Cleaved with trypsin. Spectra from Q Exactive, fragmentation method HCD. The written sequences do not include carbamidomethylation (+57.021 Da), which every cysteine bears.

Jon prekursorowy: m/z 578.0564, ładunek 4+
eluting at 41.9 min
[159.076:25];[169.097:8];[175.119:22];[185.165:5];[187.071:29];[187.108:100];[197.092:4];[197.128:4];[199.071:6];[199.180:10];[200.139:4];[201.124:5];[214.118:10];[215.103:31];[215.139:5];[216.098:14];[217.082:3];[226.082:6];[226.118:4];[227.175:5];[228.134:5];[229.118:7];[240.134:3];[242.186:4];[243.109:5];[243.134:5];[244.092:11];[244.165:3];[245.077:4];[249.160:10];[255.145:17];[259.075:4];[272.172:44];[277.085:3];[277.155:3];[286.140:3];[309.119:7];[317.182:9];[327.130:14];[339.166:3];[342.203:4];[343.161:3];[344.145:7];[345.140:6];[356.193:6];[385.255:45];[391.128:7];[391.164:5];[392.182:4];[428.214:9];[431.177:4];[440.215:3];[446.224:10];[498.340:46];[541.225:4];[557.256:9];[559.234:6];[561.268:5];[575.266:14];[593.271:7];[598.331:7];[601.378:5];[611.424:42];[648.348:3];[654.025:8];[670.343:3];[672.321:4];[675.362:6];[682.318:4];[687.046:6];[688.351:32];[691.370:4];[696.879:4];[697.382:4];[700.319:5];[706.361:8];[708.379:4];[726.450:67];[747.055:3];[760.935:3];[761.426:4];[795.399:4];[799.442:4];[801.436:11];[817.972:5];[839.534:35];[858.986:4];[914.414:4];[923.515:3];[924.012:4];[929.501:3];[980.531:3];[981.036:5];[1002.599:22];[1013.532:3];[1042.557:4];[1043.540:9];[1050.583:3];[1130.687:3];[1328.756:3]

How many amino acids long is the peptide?
Residues: 19.

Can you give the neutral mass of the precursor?
Mass (neutral) 2308.196 Da, computed as (m/z − 1.00728) × 4.

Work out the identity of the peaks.
* 175.12 = y1 +R
* 272.17 = y2 +P
* 385.26 = y3 +I
* 498.34 = y4 +I
* 611.42 = y5 +L
* 726.45 = y6 +D
* 839.53 = y7 +I
* 1002.60 = y8 +Y
* 1130.69 = y9 +K
* 696.88 = y11^2 +M(ox)D
* 760.94 = y12^2 +K
* 675.36 = y16^3
* 708.38 = y17^3 +V
* 187.07 = b2 +AD
* 286.14 = b3 +V
* 255.15 = y2-17
* 1328.76 = y11-64
* 159.08 = a2
* 187.11 = internal DV-28
* 199.18 = internal LI-28
* 201.12 = internal ID-28
* 214.12 = internal VN
* 215.10 = internal DV
* 216.10 = internal NE-28
* 226.08 = internal NE-18
* 227.18 = internal LI
* 229.12 = internal ID
* 242.19 = internal LK
* 244.09 = internal NE
* 249.16 = internal YI-28
* 259.08 = internal EM(ox)-18
* 277.09 = internal EM(ox)
* 277.16 = internal YI
* 342.20 = internal IDL
* 343.16 = internal VNE
* 391.13 = internal NEM(ox)
* 391.16 = internal KM(ox)D
* 392.18 = internal YID
* 697.38 = y11^2 13C

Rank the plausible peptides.
1. ADVNEM(ox)LKM(ox)DKYIDLIIPR | very high

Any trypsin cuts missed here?
2, located after K8 and K11.

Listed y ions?
y1, y2, y3, y4, y5, y6, y7, y8, y9, y11, y12, y16 and y17.